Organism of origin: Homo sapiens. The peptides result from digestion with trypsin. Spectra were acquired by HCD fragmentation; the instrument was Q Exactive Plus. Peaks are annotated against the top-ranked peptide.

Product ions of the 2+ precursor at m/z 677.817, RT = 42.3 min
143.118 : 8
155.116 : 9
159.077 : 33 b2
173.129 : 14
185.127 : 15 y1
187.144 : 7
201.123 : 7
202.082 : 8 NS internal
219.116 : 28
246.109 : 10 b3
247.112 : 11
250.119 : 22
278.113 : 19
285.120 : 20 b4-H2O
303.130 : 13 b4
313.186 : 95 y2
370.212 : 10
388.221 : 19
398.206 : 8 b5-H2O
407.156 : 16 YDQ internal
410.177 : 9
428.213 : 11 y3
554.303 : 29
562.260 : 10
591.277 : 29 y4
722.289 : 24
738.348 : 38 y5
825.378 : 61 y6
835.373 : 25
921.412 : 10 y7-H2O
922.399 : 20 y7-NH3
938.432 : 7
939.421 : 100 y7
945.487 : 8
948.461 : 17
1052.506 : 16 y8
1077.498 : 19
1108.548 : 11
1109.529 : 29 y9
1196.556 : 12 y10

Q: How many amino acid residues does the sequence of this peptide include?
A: A total of 12 residues.

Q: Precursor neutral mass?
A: It comes to 1353.619 Da, via (m/z − 1.00728) × 2.

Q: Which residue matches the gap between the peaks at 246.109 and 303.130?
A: The spacing of 57.021 matches glycine (G), whose residue mass is 57.021.

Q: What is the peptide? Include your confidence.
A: TGSGLNSFYDQR[Label:13C(6)15N(4)]
Assignment confidence: 99%
Not ruled out: none

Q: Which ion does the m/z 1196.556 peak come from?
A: Assignment for m/z 1196.556: y10, i.e. the last 10 residues (SGLNSFYDQR), charge 1+.

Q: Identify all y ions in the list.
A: y1, y2, y3, y4, y5, y6, y7, y8, y9 and y10.